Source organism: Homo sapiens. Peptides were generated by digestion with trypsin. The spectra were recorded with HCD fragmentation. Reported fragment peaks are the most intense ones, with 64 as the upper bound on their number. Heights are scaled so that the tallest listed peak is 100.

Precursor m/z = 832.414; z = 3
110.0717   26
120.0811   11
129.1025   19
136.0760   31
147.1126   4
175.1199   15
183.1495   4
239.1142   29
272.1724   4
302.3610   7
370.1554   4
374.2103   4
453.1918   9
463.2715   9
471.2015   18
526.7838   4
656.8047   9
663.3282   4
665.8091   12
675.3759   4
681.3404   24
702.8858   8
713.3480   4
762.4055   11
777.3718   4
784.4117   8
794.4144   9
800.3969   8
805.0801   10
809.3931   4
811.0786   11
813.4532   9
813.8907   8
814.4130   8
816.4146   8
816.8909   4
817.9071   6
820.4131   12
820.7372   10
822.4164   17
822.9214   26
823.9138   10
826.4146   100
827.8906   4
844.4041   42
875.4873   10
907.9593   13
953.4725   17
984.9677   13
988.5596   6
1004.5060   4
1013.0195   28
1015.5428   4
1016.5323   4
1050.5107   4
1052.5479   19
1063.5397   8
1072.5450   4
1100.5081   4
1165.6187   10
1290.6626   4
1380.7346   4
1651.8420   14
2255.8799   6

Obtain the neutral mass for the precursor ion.
2494.220 Da = 3 × (m/z − 1.00728).

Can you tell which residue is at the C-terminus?
K, lysine.

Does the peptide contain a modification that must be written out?
Yes; oxidation on M16.

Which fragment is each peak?
147.1126 y1 +K
463.2715 y4 +GMK
953.4725 y8
1052.5479 y9 +V
526.7838 y9(2+)
1165.6187 y10 +L
1380.7346 y12 +NT
1651.8420 y15 +PSS
826.4146 y15(2+)
907.9593 y16(2+) +Y
1013.0195 y18(2+) +PI
1063.5397 y19(2+) +T
239.1142 b2 +HT
370.1554 b3 +M
471.2015 b4 +T
681.3404 b6 +PI
844.4041 b7 +Y
665.8091 b12(2+)
129.1025 y1-H2O
817.9071 y15-NH3(2+)
1004.5060 y18-NH3(2+)
453.1918 b4-H2O
663.3282 b6-H2O
656.8047 b12-H2O(2+)
713.3480 b13-H2O(2+)
827.8906 b15-NH3(2+)
374.2103 int(PIY)
110.0717 Imm-H
136.0760 Imm-Y

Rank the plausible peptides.
  HTMTPIYPSSNTLVEM[Oxidation]TLGMKK (95%)